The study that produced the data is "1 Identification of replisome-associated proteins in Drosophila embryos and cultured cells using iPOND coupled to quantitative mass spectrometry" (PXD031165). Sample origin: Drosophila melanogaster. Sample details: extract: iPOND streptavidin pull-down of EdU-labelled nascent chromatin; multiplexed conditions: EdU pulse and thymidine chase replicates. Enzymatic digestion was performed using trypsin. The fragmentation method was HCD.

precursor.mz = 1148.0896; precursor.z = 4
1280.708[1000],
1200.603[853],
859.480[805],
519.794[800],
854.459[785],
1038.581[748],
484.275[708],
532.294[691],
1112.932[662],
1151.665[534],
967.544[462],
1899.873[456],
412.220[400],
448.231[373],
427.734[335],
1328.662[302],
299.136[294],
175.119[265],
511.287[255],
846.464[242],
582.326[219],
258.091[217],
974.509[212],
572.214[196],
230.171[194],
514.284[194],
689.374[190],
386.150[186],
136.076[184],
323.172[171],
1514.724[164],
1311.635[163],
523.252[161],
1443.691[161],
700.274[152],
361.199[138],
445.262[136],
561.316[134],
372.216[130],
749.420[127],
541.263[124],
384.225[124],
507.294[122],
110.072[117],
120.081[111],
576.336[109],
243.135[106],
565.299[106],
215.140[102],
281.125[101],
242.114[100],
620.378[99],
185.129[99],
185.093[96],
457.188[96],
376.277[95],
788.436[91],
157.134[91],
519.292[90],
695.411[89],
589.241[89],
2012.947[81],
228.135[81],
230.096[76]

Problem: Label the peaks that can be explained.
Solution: {"b10": 1280.708, "y10": 1200.603, "y7": 859.480, "b6": 854.459, "b8": 1038.581, "b3": 532.294, "b9": 1151.665, "b7": 967.544, "y16": 1899.873, "internal PSNL": 412.220, "y3": 448.231, "y11": 1328.662, "internal PSN": 299.136, "y1": 175.119, "internal PSNLV": 511.287, "internal PSNLVA": 582.326, "internal PC[+57.0215]": 258.091, "y8": 974.509, "internal PC[+57.0215]QAD": 572.214, "intact tag": 230.171, "b3-18": 514.284, "y5": 689.374, "internal PC[+57.0215]Q": 386.150, "internal PPQ": 323.172, "y13": 1514.724, "y11-17": 1311.635, "y12": 1443.691, "internal PC[+57.0215]QADQ": 700.274, "y2": 361.199, "b2": 445.262, "y4": 561.316, "internal PPQLA": 507.294, "internal IE": 243.135, "internal IT": 215.140, "internal PSN-18": 281.125, "internal PPQLAI": 620.378, "internal LA": 185.129, "internal SP": 185.093, "internal PC[+57.0215]QA": 457.188, "internal LA-28": 157.134, "y17": 2012.947, "internal NL": 228.135, "internal PC[+57.0215]-28": 230.096}

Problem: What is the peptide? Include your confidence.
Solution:
#1 [+229.1629]-SQSPPQLAIEPSNLVAITGTTIELPC[+57.0215]QADQPEDGLQISWR [confident]

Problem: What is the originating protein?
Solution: Peroxidasin (Pxn, Q9VZZ4), residues 549 to 588 (other genes whose proteins hold it: 1).

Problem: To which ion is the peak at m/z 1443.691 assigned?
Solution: At m/z 1443.691 the ion is y12, which denotes the last 12 residues (DQPEDGLQISWR), charge 1+.